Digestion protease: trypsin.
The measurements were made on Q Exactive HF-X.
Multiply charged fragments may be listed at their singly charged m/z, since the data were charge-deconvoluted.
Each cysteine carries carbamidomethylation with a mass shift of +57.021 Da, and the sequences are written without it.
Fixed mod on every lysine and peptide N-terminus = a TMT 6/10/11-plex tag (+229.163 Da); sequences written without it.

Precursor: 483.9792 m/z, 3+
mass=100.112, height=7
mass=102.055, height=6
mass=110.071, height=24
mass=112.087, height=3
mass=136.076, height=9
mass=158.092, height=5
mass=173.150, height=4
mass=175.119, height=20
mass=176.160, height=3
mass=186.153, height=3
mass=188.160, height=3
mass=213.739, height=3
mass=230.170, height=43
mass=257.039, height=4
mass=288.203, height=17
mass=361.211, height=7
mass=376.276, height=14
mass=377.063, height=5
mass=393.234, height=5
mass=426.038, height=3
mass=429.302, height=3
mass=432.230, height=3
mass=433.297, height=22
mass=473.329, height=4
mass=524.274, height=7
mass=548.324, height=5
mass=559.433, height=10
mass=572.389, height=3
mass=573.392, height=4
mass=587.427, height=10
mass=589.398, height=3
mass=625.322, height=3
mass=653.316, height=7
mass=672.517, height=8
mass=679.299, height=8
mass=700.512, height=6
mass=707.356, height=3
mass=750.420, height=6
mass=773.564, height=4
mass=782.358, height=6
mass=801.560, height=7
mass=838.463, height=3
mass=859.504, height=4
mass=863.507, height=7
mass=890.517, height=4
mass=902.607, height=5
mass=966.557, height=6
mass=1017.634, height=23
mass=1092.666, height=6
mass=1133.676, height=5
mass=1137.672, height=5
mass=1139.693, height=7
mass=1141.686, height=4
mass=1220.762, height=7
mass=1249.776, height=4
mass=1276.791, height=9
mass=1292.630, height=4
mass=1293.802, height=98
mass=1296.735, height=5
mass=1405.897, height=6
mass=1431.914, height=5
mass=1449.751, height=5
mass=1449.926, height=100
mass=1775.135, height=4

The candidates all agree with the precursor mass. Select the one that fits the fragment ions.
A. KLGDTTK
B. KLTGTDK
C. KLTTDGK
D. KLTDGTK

Answer: C
Matched b and y ions: 5 for A, 6 for B, 10 for C and 6 for D.

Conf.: confident
Peak labels:
230.17	intact tag
376.28	y1
433.30	y2
548.32	y3
559.43	a1
587.43	b1
672.52	a2
700.51	b2
750.42	y5
773.56	a3
801.56	b3
863.51	y6
902.61	b4
1017.63	b5
1449.93	prec